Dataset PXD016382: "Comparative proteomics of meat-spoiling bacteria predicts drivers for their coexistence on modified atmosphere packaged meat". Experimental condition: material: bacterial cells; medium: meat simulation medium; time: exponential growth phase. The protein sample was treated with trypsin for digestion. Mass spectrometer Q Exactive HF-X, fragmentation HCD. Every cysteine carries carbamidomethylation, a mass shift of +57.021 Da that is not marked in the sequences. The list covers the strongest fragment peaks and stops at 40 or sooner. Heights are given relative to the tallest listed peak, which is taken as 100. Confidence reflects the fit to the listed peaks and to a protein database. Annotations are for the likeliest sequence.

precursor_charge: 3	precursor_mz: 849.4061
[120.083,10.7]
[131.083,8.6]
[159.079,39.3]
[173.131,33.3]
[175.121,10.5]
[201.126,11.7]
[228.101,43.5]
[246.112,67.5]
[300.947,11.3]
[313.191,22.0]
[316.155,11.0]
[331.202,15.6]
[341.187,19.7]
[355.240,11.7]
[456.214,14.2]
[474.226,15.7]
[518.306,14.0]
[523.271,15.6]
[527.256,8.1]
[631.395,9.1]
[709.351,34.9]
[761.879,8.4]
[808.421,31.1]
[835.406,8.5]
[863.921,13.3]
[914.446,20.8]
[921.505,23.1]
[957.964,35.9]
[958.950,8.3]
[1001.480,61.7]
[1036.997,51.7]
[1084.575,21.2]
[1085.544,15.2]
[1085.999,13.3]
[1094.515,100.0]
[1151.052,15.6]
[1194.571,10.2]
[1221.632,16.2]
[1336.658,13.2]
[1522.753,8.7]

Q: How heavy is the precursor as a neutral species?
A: A neutral mass of 2545.196 Da follows from (m/z − 1.00728) × 3.

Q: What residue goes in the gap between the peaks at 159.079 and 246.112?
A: Observed difference: 87.033. Matching residue: serine (S). Residue mass: 87.032.

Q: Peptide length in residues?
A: Length: 22 residues.

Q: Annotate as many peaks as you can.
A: y1 175.121, y4 523.271, y5 709.351, y6 808.421, y7 921.505, y8 1084.575, y9 1221.632, y10 1336.658, y11 1522.753, y11++ 761.879, y12++ 835.406, y13++ 863.921, y14++ 914.446, y15++ 957.964, y16++ 1001.480, y17++ 1036.997, y18++ 1094.515, y19++ 1151.052, y20++ 1194.571, b2 159.079, b3 246.112, b5 474.226, y18-NH3++ 1085.999, b3-H2O 228.101, b4-H2O 341.187, b5-H2O 456.214, b6-H2O 527.256, a2 131.083, int. SI-CO 173.131, int. SI 201.126, int. SID 316.155, imm(F) 120.083

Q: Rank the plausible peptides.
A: {"TGSIDASSTGFWDHYIVWNFSR": 0.99}

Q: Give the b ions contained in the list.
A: b2, b3 and b5.

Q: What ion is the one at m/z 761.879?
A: The signal at m/z 761.879 corresponds to y11++, namely the last 11 residues (WDHYIVWNFSR), charge 2+.